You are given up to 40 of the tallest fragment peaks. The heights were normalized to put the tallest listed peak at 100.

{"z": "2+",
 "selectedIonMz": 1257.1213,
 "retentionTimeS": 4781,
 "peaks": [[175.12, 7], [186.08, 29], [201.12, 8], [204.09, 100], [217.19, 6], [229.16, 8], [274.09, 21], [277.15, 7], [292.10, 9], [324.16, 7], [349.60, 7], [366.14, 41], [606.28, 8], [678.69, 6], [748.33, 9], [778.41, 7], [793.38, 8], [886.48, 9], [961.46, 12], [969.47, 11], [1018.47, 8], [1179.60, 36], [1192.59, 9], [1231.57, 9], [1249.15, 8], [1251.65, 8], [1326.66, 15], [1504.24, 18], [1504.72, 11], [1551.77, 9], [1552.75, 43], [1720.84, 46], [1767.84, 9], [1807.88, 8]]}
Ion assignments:
| m/z | ion |
|---|---|
| 175.12 | y1 |
| 277.15 | b2 |
| 606.28 | y5 |
| 793.38 | b7 |
| 961.46 | b9 |
| 969.47 | y8 |
| 1179.60 | y10 |
| 1326.66 | y11 |
| 1552.75 | y13 |
| 1720.84 | y15 |
| 1807.88 | y16 |
First choice: YILSDNSPAPEFPLSYLTSENR (strong)
PTMs: none
Theoretical neutral mass: 2512.2122 Da
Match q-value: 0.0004
Protein: Carnitine O-palmitoyltransferase 2, mitochondrial (CPT2, Q2KJB7)
Protein positions: 275-296
Protein's organism: Bos taurus
Neutral mass: 2512.228 Da

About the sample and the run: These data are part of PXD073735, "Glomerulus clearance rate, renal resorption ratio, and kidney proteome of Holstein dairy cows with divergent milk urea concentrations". The sample was sourced from Bos taurus. Sample details: strain: German Holstein; material: kidney cortex and medulla; medium: total mixed ration, 15% crude protein. Digested with trypsin. Mass spectrometer used: Q Exactive HF.